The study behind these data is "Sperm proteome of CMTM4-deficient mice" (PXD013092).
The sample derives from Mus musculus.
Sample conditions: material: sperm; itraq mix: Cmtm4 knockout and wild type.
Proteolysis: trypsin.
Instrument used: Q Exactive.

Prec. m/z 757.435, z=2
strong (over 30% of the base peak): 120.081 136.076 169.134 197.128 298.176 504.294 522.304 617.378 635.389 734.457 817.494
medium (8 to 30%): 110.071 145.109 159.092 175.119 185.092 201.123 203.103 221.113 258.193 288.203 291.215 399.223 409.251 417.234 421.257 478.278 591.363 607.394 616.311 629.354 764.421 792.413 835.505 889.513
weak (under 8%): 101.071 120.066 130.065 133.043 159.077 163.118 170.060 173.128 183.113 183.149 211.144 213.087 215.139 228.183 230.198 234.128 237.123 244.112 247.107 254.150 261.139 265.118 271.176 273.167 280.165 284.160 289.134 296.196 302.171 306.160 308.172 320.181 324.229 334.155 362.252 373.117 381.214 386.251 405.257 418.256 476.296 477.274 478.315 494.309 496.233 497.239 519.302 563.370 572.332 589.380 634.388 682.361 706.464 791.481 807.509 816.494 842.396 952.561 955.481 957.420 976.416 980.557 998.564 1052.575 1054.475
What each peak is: 120.066 y1+, 136.076 immonium Y, 145.109 intact tag, 169.134 internal-VP-CO, 173.128 internal-VT-CO, 183.113 internal-VT-H2O, 197.128 internal-VP, 201.123 internal-VT, 203.103 y2-H2O+, 215.139 internal-TL, 221.113 y2+, 230.198 a1+, 237.123 internal-YT-CO, 247.107 internal-YT-H2O, 258.193 b1+, 265.118 internal-YT, 280.165 internal-PVT-H2O, 296.196 internal-VPV, 298.176 internal-PVT, 302.171 y3-H2O+, 320.181 y3+, 399.223 y4-H2O+, 417.234 y4+, 421.257 b2+, 477.274 internal-YTLV, 494.309 a3+, 504.294 b3-H2O+, 522.304 b3+, 607.394 a4+, 617.378 b4-H2O+, 635.389 b4+, 706.464 a5+, 734.457 b5+, 807.509 a6+, 817.494 b6-H2O+, 835.505 b6+, 980.557 b7-H2O+, 998.564 b7+
Plausible peptides:
#1 [iTRAQ4plex]-LYTLVTYVPVTT 0.99
Mods: an iTRAQ 4-plex tag on the N-terminus; Elemental formula: C70[13C]3H116N13[15N]O20; Matched intensity: 68%; Taxon: Mus musculus; Neutral mass: 1512.855 Da; Peptide ends: one end was not made by the enzyme; Residues whose order the peaks leave open: none